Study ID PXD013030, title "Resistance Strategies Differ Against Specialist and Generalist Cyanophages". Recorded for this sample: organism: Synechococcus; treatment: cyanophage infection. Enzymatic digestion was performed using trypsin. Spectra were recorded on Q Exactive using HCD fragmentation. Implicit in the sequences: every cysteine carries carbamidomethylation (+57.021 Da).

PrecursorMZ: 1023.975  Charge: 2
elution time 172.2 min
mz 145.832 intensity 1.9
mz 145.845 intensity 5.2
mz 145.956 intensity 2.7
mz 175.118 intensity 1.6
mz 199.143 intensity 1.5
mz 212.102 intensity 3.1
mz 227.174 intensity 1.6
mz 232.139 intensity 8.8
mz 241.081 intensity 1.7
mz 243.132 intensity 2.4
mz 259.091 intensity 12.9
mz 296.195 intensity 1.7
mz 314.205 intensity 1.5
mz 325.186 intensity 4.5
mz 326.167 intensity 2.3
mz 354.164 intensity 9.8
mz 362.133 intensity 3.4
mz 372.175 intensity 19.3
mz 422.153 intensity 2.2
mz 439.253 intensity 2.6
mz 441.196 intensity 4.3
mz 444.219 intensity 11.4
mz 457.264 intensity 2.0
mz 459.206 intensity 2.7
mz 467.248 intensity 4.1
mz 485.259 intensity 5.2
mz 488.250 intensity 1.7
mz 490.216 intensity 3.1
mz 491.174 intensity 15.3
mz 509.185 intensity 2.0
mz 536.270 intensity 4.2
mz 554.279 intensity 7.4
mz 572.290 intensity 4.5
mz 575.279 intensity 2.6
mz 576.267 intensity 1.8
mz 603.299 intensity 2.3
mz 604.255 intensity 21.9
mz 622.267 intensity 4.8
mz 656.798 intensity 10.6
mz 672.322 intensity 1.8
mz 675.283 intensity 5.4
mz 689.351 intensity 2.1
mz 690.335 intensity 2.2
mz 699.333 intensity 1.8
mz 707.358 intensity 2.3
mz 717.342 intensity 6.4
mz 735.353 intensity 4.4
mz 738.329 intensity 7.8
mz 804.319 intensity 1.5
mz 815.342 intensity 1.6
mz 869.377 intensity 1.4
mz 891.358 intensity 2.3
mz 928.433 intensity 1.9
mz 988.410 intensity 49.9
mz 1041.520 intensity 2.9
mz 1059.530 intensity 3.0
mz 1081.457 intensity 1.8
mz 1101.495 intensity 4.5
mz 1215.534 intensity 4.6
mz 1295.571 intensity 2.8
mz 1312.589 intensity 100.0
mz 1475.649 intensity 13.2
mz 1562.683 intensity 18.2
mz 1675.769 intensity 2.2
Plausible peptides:
1. EELLSYPNLPSEACPDGR [0.99]
Backbone bonds with an ion: 14 of 17; Measured neutral mass: 2045.935 Da
Explained peaks: 1312.589: y12, 988.410: y9, 372.175: b3, 1562.683: y14, 1475.649: y13, 259.091: b2, 444.219: y4, 656.798: y12(2+), 354.164: b3-H2O, 232.139: y2, 738.329: y13(2+), 554.279: b5-H2O, 717.342: b6-H2O, 675.283: y6, 485.259: b4, 1215.534: y11, 1101.495: y10, 325.186: int PNL, 572.290: b5, 735.353: b6, 467.248: b4-H2O, 212.102: int PN, 1059.530: b9, 1041.520: b9-H2O, 1295.571: y12-NH3, 243.132: int EL, 891.358: y8, 707.358: a6, 1675.769: y15, 457.264: a4, 928.433: b8-H2O, 241.081: b2-H2O, 488.250: int YPNL, 296.195: int LLS-H2O, 227.174: int LL, 175.118: y1, 314.205: int LLS, 804.319: y7